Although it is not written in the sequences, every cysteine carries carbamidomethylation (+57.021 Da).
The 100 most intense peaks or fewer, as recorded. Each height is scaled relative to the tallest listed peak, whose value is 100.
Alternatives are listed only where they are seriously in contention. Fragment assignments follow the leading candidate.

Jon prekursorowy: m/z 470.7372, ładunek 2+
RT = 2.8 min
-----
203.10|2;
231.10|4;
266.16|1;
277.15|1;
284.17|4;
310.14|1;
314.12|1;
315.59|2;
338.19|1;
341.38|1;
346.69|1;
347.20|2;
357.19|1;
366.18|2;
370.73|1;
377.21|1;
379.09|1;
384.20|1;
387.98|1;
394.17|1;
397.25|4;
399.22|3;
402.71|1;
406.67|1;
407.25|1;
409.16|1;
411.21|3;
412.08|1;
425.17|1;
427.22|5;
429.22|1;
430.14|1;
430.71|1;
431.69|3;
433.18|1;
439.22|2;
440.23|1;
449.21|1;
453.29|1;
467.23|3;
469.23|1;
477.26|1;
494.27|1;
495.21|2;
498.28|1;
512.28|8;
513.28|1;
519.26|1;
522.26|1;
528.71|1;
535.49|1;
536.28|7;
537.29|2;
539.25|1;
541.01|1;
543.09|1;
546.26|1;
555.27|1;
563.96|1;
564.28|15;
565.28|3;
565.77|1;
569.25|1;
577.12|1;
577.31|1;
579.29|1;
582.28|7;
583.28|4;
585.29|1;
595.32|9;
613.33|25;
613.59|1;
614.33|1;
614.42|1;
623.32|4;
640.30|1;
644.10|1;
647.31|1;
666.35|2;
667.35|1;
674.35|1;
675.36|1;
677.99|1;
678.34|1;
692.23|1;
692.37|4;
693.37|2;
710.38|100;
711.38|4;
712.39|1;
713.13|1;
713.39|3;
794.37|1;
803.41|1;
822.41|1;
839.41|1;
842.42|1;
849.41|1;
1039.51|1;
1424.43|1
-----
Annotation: 284.17 y2 +HK, 397.25 y3 +L, 512.28 y4 +D, 613.33 y5 +T, 710.38 y6 +P, 231.10 b2 +TE, 794.37 b7, 266.16 y2-H2O, 494.27 y4-H2O, 595.32 y5-H2O, 692.37 y6-H2O, 346.69 y6-H2O 2+, 411.21 y7-H2O 2+, 310.14 b3-H2O, 203.10 a2, 366.18 int. DLH, 427.22 int. PTDL, 564.28 int. PTDLH, 513.28 y4 isotope, 565.28 int. PTDLH isotope, 693.37 y6-H2O isotope, 711.38 y6 isotope, 712.39 y6 2nd isotope
Call: TEPTDLHK (99%)
Modifications: none | Formula: C40H65N11O15 | Calculated mass: 939.4662 Da | Precursor error: -6.7 ppm | Intensity explained: 71% | Observed mass: 939.460 Da | Order not shown by the fragments: T1-E2

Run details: The protease used was trypsin. MS instrument: timsTOF Pro.